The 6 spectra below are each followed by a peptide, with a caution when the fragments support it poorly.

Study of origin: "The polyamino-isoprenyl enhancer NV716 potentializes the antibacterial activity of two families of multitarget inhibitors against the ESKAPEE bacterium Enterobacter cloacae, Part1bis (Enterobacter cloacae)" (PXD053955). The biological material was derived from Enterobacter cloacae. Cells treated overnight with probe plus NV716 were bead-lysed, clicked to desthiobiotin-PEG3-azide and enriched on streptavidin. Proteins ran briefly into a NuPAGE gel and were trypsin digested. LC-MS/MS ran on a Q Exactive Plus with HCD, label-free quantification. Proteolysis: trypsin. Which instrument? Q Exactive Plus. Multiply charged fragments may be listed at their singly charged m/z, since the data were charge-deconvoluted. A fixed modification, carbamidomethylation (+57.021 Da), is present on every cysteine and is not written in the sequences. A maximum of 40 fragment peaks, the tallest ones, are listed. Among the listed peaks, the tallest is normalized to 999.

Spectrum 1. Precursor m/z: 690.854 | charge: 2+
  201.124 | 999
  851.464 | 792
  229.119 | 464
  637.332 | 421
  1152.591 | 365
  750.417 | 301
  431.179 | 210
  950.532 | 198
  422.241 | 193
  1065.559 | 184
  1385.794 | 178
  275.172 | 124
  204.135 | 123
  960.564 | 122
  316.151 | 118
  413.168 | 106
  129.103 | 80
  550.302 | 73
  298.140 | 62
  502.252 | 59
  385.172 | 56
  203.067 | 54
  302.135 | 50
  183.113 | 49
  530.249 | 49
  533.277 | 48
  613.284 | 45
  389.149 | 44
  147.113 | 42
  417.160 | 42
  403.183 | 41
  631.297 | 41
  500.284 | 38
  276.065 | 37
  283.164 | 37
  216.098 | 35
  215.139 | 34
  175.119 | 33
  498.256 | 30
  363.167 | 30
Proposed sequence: DLSDVTLSQFAGK
Probability correct: 99%
PTMs: none
Formula: C60H97N15O22
Calculated monoisotopic mass: 1379.6933 Da
Matched intensity: 88%
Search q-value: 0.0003
Labelled peaks: y1-18 129.10, y1 147.11, a2 201.12, int. SD 203.07, y2 204.14, int. TL 215.14, int. SQ 216.10, b2 229.12, y3 275.17, b3-18 298.14, int. SDV 302.14, b3 316.15, int. SQF 363.17, a4 403.18, b4-18 413.17, y4 422.24, b4 431.18, a5 502.25, b5 530.25, y5 550.30, b6-18 613.28, b6 631.30, y6 637.33, y7 750.42, y8 851.46, y9 950.53, y10 1065.56, y11 1152.59

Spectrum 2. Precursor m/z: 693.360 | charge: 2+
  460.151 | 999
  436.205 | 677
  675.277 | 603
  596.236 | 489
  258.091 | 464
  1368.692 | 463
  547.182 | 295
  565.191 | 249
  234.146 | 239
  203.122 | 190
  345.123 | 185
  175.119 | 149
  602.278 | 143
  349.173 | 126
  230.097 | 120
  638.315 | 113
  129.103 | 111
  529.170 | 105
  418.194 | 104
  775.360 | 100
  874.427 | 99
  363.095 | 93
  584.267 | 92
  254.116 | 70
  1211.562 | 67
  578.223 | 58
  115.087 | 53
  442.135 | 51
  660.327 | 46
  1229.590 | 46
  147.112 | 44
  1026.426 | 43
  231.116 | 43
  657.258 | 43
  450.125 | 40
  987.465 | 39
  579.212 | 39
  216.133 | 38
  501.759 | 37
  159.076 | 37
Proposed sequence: RLEAELNAANER
Probability correct: 60%
Labelled peaks: y1 175.12, y11 1229.59

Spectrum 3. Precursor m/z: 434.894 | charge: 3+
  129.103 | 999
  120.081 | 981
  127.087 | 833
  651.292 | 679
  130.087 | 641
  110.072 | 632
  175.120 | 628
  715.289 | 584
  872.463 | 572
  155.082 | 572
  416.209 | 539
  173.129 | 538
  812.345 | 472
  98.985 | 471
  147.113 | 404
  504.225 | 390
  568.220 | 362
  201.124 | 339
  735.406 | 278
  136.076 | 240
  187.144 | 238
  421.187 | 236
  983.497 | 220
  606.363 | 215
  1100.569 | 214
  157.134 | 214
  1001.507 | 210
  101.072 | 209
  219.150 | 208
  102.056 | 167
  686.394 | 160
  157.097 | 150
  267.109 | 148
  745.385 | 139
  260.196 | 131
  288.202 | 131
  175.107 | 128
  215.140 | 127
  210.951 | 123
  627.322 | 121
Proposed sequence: TTVEHEFAQIK
Probability correct: 99%
PTMs: none
Formula: C58H91N15O19
Calculated monoisotopic mass: 1301.6616 Da
Matched intensity: 41%
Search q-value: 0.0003
Source protein: Bifunctional aspartokinase/homoserine dehydrogenase (thrA, A0A7H8U958)
Protein's organism: Enterobacter cloacae
Labelled peaks: Imm-Q 101.07, Imm-E 102.06, Imm-H 110.07, Imm-F 120.08, y1-18 129.10, y1-17 130.09, y1 147.11, a2 175.11, y2 260.20, y5 606.36, y6 735.41, y7 872.46, y8-18 983.50, y8 1001.51, y9 1100.57

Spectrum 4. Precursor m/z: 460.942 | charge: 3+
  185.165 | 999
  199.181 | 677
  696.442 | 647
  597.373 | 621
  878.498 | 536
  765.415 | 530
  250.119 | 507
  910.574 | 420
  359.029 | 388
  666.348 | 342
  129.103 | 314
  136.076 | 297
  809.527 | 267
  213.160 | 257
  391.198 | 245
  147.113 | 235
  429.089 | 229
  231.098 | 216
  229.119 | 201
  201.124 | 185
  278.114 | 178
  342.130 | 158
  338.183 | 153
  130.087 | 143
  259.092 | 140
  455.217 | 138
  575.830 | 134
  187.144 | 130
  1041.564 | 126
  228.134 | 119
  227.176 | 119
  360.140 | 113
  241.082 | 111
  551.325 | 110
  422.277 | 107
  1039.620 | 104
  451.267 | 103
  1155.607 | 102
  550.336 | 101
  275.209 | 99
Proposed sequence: IVEETLVSHLLK
Probability correct: 99%
PTMs: none
Formula: C63H109N15O19
Calculated monoisotopic mass: 1379.8024 Da
Matched intensity: 45%
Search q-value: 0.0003
Source protein: NADPH-dependent 7-cyano-7-deazaguanine reductase (queF, A0AAW6NU72)
Protein's organism: Enterobacter cloacae
Labelled peaks: y1-18 129.10, y1-17 130.09, y1 147.11, a2 185.17, y3(2+) 187.14, b2 213.16, int. SHL 338.18, int. EET-18 342.13, int. EET 360.14, int. SHLL 451.27, y10-18(2+) 575.83, y5 597.37, y6 696.44, y7 809.53, y8 910.57, y9 1039.62

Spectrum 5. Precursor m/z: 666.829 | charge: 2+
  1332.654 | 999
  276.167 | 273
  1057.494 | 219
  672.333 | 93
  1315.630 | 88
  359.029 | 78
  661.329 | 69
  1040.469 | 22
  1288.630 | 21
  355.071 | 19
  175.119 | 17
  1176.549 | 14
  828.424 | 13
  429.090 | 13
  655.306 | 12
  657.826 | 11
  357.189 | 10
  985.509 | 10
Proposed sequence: RAETVDGVNDTR
Probability correct: 99%
PTMs: none
Formula: C52H89N19O22
Calculated monoisotopic mass: 1331.6430 Da
Matched intensity: 88%
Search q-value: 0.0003
Labelled peaks: y1 175.12, y2 276.17, b3 357.19, b6-17 655.31, p-18(2+) 657.83, y6 661.33, b6 672.33, b8 828.42, b10-17 1040.47, b10 1057.49, y11 1176.55, p 1332.65

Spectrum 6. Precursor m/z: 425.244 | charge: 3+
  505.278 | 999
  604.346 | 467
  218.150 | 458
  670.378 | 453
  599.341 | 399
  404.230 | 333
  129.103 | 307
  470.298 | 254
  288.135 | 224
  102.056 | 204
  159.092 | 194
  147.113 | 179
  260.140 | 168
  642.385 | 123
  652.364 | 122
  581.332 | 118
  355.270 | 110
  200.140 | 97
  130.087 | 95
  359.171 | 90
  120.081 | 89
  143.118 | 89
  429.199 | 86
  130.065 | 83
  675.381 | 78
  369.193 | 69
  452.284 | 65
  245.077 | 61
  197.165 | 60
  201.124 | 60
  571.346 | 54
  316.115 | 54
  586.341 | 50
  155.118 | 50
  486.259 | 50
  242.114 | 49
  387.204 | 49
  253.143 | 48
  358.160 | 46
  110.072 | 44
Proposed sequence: KLIDEAVTWAK
Probability correct: 99%
PTMs: none
Formula: C59H96N14O17
Calculated monoisotopic mass: 1272.7078 Da
Matched intensity: 91%
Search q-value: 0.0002
Labelled peaks: Imm-E 102.06, y1-18 129.10, y1-17 130.09, y1 147.11, Imm-W 159.09, y2-18 200.14, y2-17 201.12, y2 218.15, int. DE 245.08, y4(2+) 253.14, int. TW-28 260.14, int. TW 288.14, int. DEA 316.12, b3 355.27, int. IDE 358.16, int. TWA 359.17, y3-17 387.20, y3 404.23, int. IDEA 429.20, b4-18 452.28, b4 470.30, y4 505.28, a5 571.35, b5-18 581.33, y5-18 586.34, b5 599.34, y5 604.35, a6 642.39, b6-18 652.36, b6 670.38, y6 675.38